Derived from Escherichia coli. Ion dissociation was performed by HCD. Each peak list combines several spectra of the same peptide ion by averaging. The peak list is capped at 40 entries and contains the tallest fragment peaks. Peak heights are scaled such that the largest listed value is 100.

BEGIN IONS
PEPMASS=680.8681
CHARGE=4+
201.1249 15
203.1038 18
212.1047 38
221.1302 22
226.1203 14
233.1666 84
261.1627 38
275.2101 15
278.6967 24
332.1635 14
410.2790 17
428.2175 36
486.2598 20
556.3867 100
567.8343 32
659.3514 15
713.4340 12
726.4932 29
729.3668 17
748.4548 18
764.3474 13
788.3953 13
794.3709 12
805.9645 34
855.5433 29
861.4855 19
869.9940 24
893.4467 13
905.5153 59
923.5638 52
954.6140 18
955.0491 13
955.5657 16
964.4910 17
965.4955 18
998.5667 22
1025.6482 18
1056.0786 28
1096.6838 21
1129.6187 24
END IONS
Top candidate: IFTTFDSVAQDAAEKAAVEGIPALKK (prob. 99%)
Modified residues: none
Formula: C123H198N30O39
Intensity explained: 70%
From protein: Penicillin-binding protein 1B (mrcB, P02919)
Protein's organism: Escherichia coli
What each peak is: 203.1038 = int. TT; 233.1666 = a2+; 261.1627 = b2+; 275.2101 = y2+; 278.6967 = y5++; 410.2790 = int. PALK; 556.3867 = y5+; 726.4932 = y7+; 748.4548 = y15++; 794.3709 = b7-H2O+; 805.9645 = y16++; 855.5433 = y8+; 861.4855 = y17-NH3++; 869.9940 = y17++; 893.4467 = b8-H2O+; 905.5153 = y18++; 954.6140 = y9+; 955.0491 = y19++; 955.5657 = y19++ isotope; 964.4910 = b9-H2O+; 965.4955 = b9-H2O+ isotope; 998.5667 = y20++; 1025.6482 = y10+; 1056.0786 = y21++; 1096.6838 = y11+; 1129.6187 = y22++